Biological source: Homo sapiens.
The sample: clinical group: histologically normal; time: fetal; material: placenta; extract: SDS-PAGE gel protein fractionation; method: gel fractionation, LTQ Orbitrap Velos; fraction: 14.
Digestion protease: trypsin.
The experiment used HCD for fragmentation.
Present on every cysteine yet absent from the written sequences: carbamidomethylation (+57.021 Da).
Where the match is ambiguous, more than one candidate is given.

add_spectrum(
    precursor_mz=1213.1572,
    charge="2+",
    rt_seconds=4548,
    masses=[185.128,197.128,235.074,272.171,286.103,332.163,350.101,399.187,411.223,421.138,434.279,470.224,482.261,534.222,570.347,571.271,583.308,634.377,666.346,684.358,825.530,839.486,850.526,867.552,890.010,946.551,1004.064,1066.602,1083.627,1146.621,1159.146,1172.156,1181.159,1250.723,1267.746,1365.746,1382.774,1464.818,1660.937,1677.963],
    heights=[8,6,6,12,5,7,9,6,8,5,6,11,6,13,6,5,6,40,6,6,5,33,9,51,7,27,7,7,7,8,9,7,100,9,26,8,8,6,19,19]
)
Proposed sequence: LAM(ox)SDLTPVVDAITDALLAARPR
Confidence in the match: 0.99
Elemental formula: C105H181N29O34S
Calculated mass: 2424.3046 Da
Precursor mass error: -2.0 ppm
Intensity explained: 89%
Protein match: 11-beta-hydroxysteroid dehydrogenase type 2 (HSD11B2, P80365)
Protein positions: 313-335
Species: Homo sapiens
Neutral mass: 2424.300 Da
Interpreted peaks:
- 272.171: y2
- 570.347: y5
- 867.552: y8
- 1083.627: y10
- 1267.746: y12
- 634.377: y12 2+
- 1382.774: y13
- 1677.963: y16
- 839.486: y16 2+
- 890.010: y17 2+
- 946.551: y18 2+
- 1004.064: y19 2+
- 185.128: b2
- 332.163: b3
- 534.222: b5
- 850.526: y8-NH3
- 1066.602: y10-NH3
- 1250.723: y12-NH3
- 1365.746: y13-NH3
- 1464.818: y14-NH3
- 1660.937: y16-NH3
- 470.224: b5-CH4SO
- 583.308: b6-CH4SO
- 684.358: b7-CH4SO
- 1181.159: precursor-CH4SO 2+
- 197.128: int PV
- 235.074: int M(ox)S
- 350.101: int M(ox)SD
- 411.223: int PVVD
- 421.138: int AM(ox)SD
- 482.261: int PVVDA